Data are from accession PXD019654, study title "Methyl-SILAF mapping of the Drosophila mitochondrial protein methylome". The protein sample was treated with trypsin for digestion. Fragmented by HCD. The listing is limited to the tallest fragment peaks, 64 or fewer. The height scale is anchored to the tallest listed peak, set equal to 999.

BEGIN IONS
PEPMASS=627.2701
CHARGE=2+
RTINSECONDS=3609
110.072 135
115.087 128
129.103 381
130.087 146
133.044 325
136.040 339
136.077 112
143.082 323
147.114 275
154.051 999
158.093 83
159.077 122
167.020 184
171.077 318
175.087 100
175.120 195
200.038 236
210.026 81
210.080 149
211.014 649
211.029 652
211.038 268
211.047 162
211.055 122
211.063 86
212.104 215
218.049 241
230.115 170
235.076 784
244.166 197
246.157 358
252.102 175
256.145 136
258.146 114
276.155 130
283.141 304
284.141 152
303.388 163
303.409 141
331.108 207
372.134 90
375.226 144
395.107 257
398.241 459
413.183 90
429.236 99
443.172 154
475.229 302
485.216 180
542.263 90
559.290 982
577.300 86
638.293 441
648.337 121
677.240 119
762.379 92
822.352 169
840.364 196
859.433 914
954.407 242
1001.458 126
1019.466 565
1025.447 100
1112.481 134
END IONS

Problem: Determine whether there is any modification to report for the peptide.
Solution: Yes, it carries oxidation on M2, carbamidomethylation on C3 and oxidation on W7.

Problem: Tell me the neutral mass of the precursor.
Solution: 1252.526 Da, which is the difference m/z − 1.00728 multiplied by 2.

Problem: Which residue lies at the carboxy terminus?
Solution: Lysine, written K.

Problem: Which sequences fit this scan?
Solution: SM[Oxidation]C[Carbamidomethyl]PNAW[Oxidation]VEK
Confidence: 90%
Other possibilities: none found

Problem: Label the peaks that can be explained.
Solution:
- 129.103: y1-H2O
- 130.087: y1-NH3
- 133.044: Imm-C(cam)
- 147.114: y1
- 171.077: b2-CH4SO
- 235.076: b2
- 258.146: y2-H2O
- 276.155: y2
- 283.141: int(PNA)
- 331.108: b3-CH4SO
- 372.134: int(C[Carbamidomethyl]PN)
- 375.226: y3
- 395.107: b3
- 443.172: int(C[Carbamidomethyl]PNA)
- 485.216: int(PNAW[Oxidation])
- 559.290: y4-H2O
- 577.300: y4
- 648.337: y5
- 677.240: b6
- 762.379: y6
- 859.433: y7
- 1001.458: y8-H2O
- 1019.466: y8